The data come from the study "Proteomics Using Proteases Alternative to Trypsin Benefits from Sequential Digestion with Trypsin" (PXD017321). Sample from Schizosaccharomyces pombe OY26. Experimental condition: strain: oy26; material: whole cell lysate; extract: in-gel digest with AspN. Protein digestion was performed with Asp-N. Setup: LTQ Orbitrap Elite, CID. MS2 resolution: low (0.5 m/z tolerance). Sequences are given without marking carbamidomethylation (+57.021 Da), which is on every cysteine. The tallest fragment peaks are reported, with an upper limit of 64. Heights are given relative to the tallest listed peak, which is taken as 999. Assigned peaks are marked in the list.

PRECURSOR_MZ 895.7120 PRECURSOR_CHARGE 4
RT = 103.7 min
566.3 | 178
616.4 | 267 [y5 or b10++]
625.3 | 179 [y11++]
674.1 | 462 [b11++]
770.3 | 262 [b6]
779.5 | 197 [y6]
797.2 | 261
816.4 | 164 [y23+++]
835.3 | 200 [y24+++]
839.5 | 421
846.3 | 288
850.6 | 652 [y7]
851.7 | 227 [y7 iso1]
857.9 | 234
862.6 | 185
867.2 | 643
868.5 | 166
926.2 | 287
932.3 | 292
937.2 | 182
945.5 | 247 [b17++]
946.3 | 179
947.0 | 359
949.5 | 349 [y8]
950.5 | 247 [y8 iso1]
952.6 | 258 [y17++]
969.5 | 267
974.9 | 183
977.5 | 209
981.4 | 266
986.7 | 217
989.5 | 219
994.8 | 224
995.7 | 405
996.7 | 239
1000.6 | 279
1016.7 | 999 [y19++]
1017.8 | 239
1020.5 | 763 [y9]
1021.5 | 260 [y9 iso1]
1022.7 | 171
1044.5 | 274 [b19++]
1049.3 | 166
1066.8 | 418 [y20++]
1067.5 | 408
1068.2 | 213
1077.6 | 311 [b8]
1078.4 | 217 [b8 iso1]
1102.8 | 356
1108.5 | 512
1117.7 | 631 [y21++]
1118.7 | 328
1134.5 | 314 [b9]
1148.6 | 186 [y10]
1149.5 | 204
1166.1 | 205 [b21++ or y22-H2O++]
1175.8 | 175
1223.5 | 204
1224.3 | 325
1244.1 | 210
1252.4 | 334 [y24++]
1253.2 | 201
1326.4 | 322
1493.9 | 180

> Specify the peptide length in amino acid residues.
The peptide has 32 residues.

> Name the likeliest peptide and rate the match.
DARKIWCFGPDTTGANVVVDQTKAVAYLNEIK [firm]

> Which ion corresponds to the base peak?
The identity of the m/z 1016.7 peak is y19++: the last 19 residues (GANVVVDQTKAVAYLNEIK), charge 2+.

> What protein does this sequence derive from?
Elongation factor 2 (eft201, O14460), residues 629 to 660.

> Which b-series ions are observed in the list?
b6, b8, b9, b11, b17 and b19.